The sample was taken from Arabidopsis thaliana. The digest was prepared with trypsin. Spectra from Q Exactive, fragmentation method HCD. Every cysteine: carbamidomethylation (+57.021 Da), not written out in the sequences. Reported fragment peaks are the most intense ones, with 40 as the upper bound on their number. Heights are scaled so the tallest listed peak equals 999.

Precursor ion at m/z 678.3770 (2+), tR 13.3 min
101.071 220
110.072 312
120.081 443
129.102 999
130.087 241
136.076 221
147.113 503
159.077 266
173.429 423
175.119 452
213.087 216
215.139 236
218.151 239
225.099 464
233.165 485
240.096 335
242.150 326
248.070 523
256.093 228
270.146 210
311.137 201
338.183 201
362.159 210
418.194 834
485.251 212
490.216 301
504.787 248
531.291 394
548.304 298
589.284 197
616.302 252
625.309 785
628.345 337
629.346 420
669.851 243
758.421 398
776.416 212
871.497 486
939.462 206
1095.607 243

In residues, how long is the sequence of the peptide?
A total of 12 residues.

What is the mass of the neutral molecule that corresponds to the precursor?
The neutral mass is 1354.739 Da, from (m/z − 1.00728) × 2.

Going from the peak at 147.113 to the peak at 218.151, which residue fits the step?
Here the gap is 71.038, a match for alanine (A) with its residue mass of 71.037.

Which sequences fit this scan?
FISHIQVNQAAK
P(correct): 0.99
Other possibilities: nothing close

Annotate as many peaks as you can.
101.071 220 imm(Q)
110.072 312 imm(H)
120.081 443 imm(F)
129.102 999 y1-18
130.087 241 y1-17
136.076 221 n/a
147.113 503 y1
159.077 266 n/a
173.429 423 n/a
175.119 452 n/a
213.087 216 n/a
215.139 236 n/a
218.151 239 y2
225.099 464 n/a
233.165 485 a2
240.096 335 n/a
242.150 326 n/a
248.070 523 n/a
256.093 228 n/a
270.146 210 n/a
311.137 201 n/a
338.183 201 internal ISH
362.159 210 n/a
418.194 834 n/a
485.251 212 b4
490.216 301 n/a
504.787 248 y9^2
531.291 394 y5
548.304 298 y10^2
589.284 197 n/a
616.302 252 n/a
625.309 785 n/a
628.345 337 n/a
629.346 420 n/a
669.851 243 n/a
758.421 398 y7
776.416 212 n/a
871.497 486 y8
939.462 206 n/a
1095.607 243 y10

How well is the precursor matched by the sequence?
The expected m/z is 678.3751, making the error +2.7 ppm.

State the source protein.
Large ribosomal subunit protein uL22z (RPL17A, Q93VI3), residues 114 to 125; it is shared, with other genes numbering 2.

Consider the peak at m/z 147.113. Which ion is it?
Peak at m/z 147.113, assigned y1: the last residue (K), charge 1+.